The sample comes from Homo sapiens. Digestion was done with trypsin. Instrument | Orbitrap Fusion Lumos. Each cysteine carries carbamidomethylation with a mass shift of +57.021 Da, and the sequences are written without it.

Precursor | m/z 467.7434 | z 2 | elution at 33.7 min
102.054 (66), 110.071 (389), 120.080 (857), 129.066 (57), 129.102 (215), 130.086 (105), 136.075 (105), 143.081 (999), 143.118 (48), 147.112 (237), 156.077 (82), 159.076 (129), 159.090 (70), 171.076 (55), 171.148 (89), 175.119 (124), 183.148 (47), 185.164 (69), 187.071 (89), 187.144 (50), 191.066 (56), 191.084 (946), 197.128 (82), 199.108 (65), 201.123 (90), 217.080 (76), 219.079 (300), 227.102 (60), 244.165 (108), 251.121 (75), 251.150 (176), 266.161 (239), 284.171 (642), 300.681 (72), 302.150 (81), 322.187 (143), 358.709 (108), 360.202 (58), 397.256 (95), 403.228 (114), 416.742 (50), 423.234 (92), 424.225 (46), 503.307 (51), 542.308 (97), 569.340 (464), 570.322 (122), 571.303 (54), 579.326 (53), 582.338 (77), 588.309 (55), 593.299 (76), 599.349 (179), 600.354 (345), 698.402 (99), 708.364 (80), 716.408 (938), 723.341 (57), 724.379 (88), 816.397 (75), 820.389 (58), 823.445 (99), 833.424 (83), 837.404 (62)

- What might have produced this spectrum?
  SMFTAIHK
Posterior probability: 99%

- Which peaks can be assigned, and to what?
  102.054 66 unassigned
110.071 389 H immonium
120.080 857 F immonium
129.066 57 unassigned
129.102 215 y1-H2O
130.086 105 y1-NH3
136.075 105 unassigned
143.081 999 unassigned
143.118 48 unassigned
147.112 237 y1
156.077 82 unassigned
159.076 129 unassigned
159.090 70 unassigned
171.076 55 unassigned
171.148 89 unassigned
175.119 124 unassigned
183.148 47 unassigned
185.164 69 unassigned
187.071 89 unassigned
187.144 50 unassigned
191.066 56 unassigned
191.084 946 a2
197.128 82 unassigned
199.108 65 unassigned
201.123 90 unassigned
217.080 76 unassigned
219.079 300 b2
227.102 60 unassigned
244.165 108 unassigned
251.121 75 unassigned
251.150 176 int(IH)
266.161 239 y2-H2O
284.171 642 y2
300.681 72 unassigned
302.150 81 unassigned
322.187 143 int(AIH)
358.709 108 y6++
360.202 58 unassigned
397.256 95 y3
403.228 114 unassigned
416.742 50 unassigned
423.234 92 int(TAIH)
424.225 46 y7++
503.307 51 unassigned
542.308 97 unassigned
569.340 464 y5
570.322 122 unassigned
571.303 54 unassigned
579.326 53 unassigned
582.338 77 unassigned
588.309 55 unassigned
593.299 76 unassigned
599.349 179 unassigned
600.354 345 unassigned
698.402 99 y6-H2O
708.364 80 unassigned
716.408 938 y6
723.341 57 unassigned
724.379 88 unassigned
816.397 75 unassigned
820.389 58 unassigned
823.445 99 unassigned
833.424 83 unassigned
837.404 62 unassigned

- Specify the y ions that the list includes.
  y1, y2, y3, y5, y6 and y7.

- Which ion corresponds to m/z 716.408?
  What appears at m/z 716.408 is y6, namely the last 6 residues (FTAIHK), charge 1+.

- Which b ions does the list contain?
  b2.

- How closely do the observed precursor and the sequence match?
  Theoretical m/z = 467.7444, thus error = -2.1 ppm.